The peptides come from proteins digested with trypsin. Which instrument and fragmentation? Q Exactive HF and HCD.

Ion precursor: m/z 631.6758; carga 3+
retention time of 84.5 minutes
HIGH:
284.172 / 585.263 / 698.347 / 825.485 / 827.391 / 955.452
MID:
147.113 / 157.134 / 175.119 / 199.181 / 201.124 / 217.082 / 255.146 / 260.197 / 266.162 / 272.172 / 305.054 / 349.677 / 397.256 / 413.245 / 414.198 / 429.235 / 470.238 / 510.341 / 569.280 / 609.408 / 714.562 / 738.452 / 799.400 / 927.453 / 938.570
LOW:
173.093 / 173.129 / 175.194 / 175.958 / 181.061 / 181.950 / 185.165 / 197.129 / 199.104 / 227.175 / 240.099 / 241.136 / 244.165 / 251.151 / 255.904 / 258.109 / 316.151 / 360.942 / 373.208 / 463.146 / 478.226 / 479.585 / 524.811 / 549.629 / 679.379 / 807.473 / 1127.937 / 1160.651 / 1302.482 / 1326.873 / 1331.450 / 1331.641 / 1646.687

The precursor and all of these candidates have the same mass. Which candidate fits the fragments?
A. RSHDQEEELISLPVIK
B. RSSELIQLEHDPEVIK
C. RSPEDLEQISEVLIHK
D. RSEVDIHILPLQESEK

Choose C, RSPEDLEQISEVLIHK. Matched b and y ions: 2 for A, 2 for B, 17 for C and 2 for D.

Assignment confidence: 99%
Annotated peaks: 147.113 -> y1 | 173.129 -> int(IS-CO) | 199.181 -> int(LI-CO) | 201.124 -> int(IS) | 217.082 -> int(SE) | 227.175 -> int(LI) | 240.099 -> int(EQ-H2O) | 251.151 -> int(IH) | 258.109 -> int(EQ) | 266.162 -> y2-H2O | 284.172 -> y2 | 316.151 -> int(SEV) | 349.677 -> b6^2+ | 397.256 -> y3 | 413.245 -> y7^2+ | 414.198 -> b7^2+ | 429.235 -> int(ISEV) | 470.238 -> b4 | 478.226 -> b8^2+ | 510.341 -> y4 | 524.811 -> y9-H2O^2+ | 569.280 -> b10-H2O^2+ | 585.263 -> b5 | 609.408 -> y5 | 698.347 -> b6 | 738.452 -> y6 | 799.400 -> a7 | 807.473 -> y7-H2O | 825.485 -> y7 | 827.391 -> b7 | 927.453 -> a8 | 938.570 -> y8 | 955.452 -> b8